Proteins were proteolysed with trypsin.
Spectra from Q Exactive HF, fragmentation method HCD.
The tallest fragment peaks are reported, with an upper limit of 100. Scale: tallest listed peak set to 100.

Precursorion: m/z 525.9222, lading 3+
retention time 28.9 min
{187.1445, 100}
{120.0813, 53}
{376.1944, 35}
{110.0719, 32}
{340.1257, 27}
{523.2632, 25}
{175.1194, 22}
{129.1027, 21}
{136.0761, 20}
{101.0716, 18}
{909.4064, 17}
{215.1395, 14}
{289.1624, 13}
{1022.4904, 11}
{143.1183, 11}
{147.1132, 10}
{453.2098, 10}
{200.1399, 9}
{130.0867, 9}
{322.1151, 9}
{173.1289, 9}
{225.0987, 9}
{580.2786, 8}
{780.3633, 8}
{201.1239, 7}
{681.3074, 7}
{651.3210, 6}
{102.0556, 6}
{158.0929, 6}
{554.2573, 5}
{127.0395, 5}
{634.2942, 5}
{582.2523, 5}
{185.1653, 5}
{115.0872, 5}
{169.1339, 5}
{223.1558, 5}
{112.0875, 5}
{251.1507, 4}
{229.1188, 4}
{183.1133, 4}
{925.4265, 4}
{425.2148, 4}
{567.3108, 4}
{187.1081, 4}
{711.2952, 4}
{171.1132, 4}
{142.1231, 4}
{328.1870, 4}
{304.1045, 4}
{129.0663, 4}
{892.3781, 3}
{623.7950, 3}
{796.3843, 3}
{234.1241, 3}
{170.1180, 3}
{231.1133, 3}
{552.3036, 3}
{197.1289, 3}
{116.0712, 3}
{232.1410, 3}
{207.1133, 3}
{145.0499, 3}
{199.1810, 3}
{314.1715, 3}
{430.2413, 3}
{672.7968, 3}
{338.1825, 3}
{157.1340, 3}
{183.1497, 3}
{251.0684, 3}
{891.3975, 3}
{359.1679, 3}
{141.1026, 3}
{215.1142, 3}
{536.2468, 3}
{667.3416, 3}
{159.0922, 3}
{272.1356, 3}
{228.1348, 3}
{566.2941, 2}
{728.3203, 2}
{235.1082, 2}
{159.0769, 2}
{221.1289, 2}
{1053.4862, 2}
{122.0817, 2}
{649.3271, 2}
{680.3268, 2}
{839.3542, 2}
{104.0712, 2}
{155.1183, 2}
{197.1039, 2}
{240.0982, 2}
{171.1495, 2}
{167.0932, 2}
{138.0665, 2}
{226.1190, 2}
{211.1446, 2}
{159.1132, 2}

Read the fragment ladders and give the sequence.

The neutral mass is 1574.745 Da for the 3+ precursor at m/z 525.9222.

y ions: C-terminus first, starting mass water plus a proton (19.018):
y1 175.1194: +156.1016 = R
y2 232.1410: +57.0216 = G
y3 289.1624: +57.0214 = G
y4 376.1944: +87.0320 = S
y5 523.2632: +147.0688 = F
y6 651.3210: +128.0578 = Q
y7 780.3633: +129.0423 = E
y8 909.4064: +129.0431 = E
y9 1022.4904: +113.0840 = L/I
Taking the last y ion from MH+ leaves 553.26 = unidentified residues

b ladder as read from the N-terminus, with a proton (1.007) as the base:
b2 215.1395: +214.1322 = perhaps L/I + T (order unknown)
b? 554.2573: +339.1178 = unidentified residues
b? 667.3416: +113.0843 = L/I
b? 796.3843: +129.0427 = E
b? 925.4265: +129.0422 = E
b? 1053.4862: +128.0597 = Q

These steps get as far as <gap 214.1322><gap 339.1178>LEEQFSGGR, leaving the gaps open. L stands for leucine or isoleucine, which have the same mass.

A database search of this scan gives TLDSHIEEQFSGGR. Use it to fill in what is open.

214.1322 Da is TL, whose residues add up to 214.132.
339.1178 Da is DSH, whose residues add up to 339.118.
Total: 1574.732 Da calculated, 1574.745 Da from the precursor.

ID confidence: very strong, 99%
Fragment assignments:
* 101.0716 = Q immonium
* 102.0556 = E immonium
* 110.0719 = H immonium
* 112.0875 = R-NH3 immonium
* 120.0813 = F immonium
* 158.0929 = y1-NH3
* 175.1194 = y1
* 187.1445 = a2
* 197.1039 = int. SH-CO
* 197.1289 = b2-H2O
* 201.1239 = int. LD-CO
* 207.1133 = int. FS-CO
* 215.1142 = y2-NH3
* 215.1395 = b2
* 223.1558 = int. HI-CO
* 225.0987 = int. SH
* 229.1188 = int. LD
* 232.1410 = y2
* 235.1082 = int. FS
* 251.1507 = int. HI
* 272.1356 = y3-NH3
* 289.1624 = y3
* 322.1151 = int. DSH-H2O
* 338.1825 = int. SHI
* 340.1257 = int. DSH
* 359.1679 = y4-NH3
* 376.1944 = y4
* 453.2098 = int. LDSH
* 523.2632 = y5
* 536.2468 = b5-H2O
* 554.2573 = b5
* 580.2786 = y10 2+
* 623.7950 = y11 2+
* 634.2942 = y6-NH3
* 649.3271 = b6-H2O
* 651.3210 = y6
* 667.3416 = b6
* 681.3074 = y12 2+
* 780.3633 = y7
* 796.3843 = b7
* 891.3975 = y8-H2O
* 892.3781 = y8-NH3
* 909.4064 = y8
* 925.4265 = b8
* 1022.4904 = y9
* 1053.4862 = b9